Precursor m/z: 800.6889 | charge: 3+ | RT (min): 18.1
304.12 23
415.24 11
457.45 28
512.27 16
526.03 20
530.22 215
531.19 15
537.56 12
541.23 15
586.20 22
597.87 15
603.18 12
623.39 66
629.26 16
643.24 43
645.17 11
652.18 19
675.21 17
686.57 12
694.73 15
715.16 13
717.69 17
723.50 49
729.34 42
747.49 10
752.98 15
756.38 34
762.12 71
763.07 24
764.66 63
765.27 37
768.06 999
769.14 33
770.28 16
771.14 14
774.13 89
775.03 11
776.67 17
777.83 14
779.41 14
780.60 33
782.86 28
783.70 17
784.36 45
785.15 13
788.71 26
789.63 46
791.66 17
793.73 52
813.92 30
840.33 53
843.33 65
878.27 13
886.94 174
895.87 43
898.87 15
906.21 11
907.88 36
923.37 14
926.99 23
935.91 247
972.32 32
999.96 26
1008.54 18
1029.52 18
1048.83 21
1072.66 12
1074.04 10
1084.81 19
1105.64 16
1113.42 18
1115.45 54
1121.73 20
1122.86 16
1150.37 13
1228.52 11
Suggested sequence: (+229.16)-ARPS(+79.97)PGHC(+57.02)LPEDEDPEER, strong
Modified residues: a TMT 6/10/11-plex tag on the N-terminus, phosphorylation on S4 and carbamidomethylation on C8
Precursor error: +1.4 ppm
Bond coverage: 6 of 17
Protein match: RNA polymerase II-associated protein 1 (RPAP1, Q9BWH6)
Residues: 77-94
Taxon: Homo sapiens
Precursor neutral mass: 2399.045 Da
Order not shown by the fragments: A1-R2, P3-S4, P5-L9, P10-D12, E13-D14, P15-E16, E17-R18
Labelled peaks:
precursor-H3PO4^3	768.06
b14^2	935.91
y4	530.22
b14-H3PO4^2	886.94
y6	774.13
b4-H3PO4	623.39
y9	1115.45
y14^2	840.33
y16^2	972.32
b12^2	813.92
y13-H2O^2	782.86
b2	457.45
b16-H3PO4^2	999.96
y2	304.12
b14-H2O^2	926.99
b16^2	1048.83
y4 13C	531.19
y6 13C	775.03

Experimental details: The sample was obtained from Homo sapiens. Conditions of this sample: run type: fraction series; strain: Jurkat; material: cells; health: T-cell acute lymphoblastic leukemia cell line; time: 4 hours; tmt channels: vehicle (DMSO) x3, ALV1 1 µM, ALV2 1 µM; fraction: 1. Digest: trypsin. Spectra from Orbitrap Fusion Lumos, fragmentation method CID. MS2 resolution: low (0.5 m/z tolerance).